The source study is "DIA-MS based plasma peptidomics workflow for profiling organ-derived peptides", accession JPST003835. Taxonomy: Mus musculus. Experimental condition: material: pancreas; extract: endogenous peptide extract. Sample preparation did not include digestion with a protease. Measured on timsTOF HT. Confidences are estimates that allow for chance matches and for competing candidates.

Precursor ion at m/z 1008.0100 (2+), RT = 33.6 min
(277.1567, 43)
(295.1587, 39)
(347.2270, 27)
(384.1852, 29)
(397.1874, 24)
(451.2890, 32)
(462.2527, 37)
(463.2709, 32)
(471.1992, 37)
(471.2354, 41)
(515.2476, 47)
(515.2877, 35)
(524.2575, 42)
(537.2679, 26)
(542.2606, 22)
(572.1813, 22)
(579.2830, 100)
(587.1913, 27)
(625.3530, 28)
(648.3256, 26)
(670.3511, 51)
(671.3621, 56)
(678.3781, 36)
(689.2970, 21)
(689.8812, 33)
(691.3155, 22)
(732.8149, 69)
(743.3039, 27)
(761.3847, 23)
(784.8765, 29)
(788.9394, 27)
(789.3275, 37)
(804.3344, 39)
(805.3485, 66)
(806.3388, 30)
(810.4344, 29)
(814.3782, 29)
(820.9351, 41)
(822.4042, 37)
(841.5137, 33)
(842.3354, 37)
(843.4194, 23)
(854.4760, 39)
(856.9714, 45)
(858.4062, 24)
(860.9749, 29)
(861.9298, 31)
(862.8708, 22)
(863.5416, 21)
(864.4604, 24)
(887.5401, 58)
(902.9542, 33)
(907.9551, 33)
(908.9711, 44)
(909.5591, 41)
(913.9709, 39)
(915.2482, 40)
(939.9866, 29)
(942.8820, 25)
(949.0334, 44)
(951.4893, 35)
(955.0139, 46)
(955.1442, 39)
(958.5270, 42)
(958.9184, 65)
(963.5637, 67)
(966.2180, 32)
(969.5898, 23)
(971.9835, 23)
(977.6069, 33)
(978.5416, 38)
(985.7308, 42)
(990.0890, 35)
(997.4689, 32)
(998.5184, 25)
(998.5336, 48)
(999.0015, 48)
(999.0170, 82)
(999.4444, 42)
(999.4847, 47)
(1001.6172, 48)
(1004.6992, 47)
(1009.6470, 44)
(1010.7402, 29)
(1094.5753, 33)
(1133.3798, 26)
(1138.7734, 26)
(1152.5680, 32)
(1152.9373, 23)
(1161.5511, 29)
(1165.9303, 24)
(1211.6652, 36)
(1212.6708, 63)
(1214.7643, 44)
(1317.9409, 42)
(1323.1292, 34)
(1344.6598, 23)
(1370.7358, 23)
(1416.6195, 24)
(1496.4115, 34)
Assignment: SISNSAEDPFIAIHADSKL (probable, 90%)
Modified residues: none
Formula: C88H139N23O31
Stretches of unproven order: S1-I2, S3-E7, P9-I11, A12-I13, H14-A15, S17-L19
Fragment ions:
y_6: 670.3511
precursor-H2O^2: 999.0015
precursor-NH3^2: 999.4847
b_8: 804.3344
y_8: 854.4760
y_4: 462.2527
y_11: 1211.6652
y_5-H2O: 515.2877
y_17^2: 907.9551
b_4-H2O: 384.1852
b_11: 1161.5511
y_3: 347.2270
b_6-H2O: 542.2606
b_7: 689.2970